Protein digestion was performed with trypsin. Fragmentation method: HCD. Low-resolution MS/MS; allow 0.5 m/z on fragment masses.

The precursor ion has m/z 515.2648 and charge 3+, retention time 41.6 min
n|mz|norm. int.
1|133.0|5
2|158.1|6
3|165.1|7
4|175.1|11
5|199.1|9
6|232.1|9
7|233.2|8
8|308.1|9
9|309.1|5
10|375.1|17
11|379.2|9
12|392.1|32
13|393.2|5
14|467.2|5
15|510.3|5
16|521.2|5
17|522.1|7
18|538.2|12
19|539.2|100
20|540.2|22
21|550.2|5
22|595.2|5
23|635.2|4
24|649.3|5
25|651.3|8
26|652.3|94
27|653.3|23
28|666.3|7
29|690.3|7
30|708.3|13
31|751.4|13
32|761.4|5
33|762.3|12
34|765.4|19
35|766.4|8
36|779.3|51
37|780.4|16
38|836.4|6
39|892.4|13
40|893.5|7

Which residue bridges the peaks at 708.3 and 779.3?
Gap 71.0: alanine (A), residue mass 71.0.

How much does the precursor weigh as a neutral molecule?
1542.773 Da = 3 × (m/z − 1.00728).

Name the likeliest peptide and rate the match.
IQHGNTGAILFC[Carbamidomethyl]GR [very high]

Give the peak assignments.
158.1 [y1-NH3]; 175.1 [y1]; 232.1 [y2]; 375.1 [y3-NH3]; 379.2 [b3]; 392.1 [y3]; 393.2 [y3 M+1]; 521.2 [y4-H2O]; 539.2 [y4]; 540.2 [y4 M+1]; 550.2 [b5]; 635.2 [y5-NH3]; 651.3 [b6]; 652.3 [y5]; 653.3 [y5 M+1]; 690.3 [b7-H2O]; 708.3 [b7]; 751.4 [a8]; 761.4 [b8-H2O]; 762.3 [b8-NH3]; 765.4 [y6]; 766.4 [y6 M+1]; 779.3 [b8]; 780.4 [b8 M+1]; 836.4 [y7]; 892.4 [b9]

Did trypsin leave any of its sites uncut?
Zero missed sites.